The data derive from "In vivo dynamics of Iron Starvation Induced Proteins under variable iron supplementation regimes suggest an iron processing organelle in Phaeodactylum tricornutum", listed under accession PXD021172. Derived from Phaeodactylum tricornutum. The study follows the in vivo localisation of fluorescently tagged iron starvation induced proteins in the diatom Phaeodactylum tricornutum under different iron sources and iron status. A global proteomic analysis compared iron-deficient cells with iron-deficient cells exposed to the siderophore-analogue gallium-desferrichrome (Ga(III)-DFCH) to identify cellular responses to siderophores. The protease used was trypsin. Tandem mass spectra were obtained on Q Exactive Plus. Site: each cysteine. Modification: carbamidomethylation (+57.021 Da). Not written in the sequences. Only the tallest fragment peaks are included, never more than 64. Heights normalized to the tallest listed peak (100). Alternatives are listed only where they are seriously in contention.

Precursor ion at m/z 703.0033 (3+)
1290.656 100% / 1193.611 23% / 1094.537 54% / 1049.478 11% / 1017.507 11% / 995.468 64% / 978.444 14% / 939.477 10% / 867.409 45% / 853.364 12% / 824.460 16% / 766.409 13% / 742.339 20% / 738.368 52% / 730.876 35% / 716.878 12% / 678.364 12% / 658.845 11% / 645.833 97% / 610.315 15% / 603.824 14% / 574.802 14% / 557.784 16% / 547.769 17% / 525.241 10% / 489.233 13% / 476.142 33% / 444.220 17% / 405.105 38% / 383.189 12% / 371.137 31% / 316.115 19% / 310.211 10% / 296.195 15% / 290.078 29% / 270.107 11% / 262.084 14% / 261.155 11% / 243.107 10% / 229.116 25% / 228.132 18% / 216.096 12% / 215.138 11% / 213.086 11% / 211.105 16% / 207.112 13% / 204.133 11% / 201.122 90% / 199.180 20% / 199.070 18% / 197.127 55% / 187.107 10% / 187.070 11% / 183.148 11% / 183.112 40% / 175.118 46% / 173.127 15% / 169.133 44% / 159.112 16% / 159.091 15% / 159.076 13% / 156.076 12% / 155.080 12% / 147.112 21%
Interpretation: EVCEDALPVVQEGAFCKR (99%)
Modified residues: only the fixed ones | Molecular formula: C89H143N25O30S2 | Monoisotopic mass: 2105.9874 Da | Mass error: +0.3 ppm | Cleavages seen: 9 of 17 | From protein: Uncharacterized protein (PTTT1_LOCUS31293, A0A8J9T8V0) | Protein positions: 94-111 | Organism: Phaeodactylum tricornutum | Order not fixed by the main ion series: E1-V2, C3-L7, G13-A14, F15-K17
Ion assignments: internal-DA-CO (159.076) | internal-PV-CO (169.133) | y1 (175.118) | internal-DA (187.070) | internal-PV (197.127) | a2 (201.122) | b2-H2O (211.105) | internal-VQ (228.132) | b2 (229.116) | internal-CE-CO (262.084) | internal-CE (290.078) | internal-PVV (296.195) | internal-LPV (310.211) | internal-EDA (316.115) | b3-H2O (371.137) | internal-CED (405.105) | internal-CEDA (476.142) | y8-H2O 2+ (489.233) | y9 2+ (547.769) | y4 (610.315) | y11 2+ (645.833) | y6 (738.368) | y7 (867.409) | y8-NH3 (978.444) | y8 (995.468) | y9 (1094.537) | y10 (1193.611) | y11 (1290.656)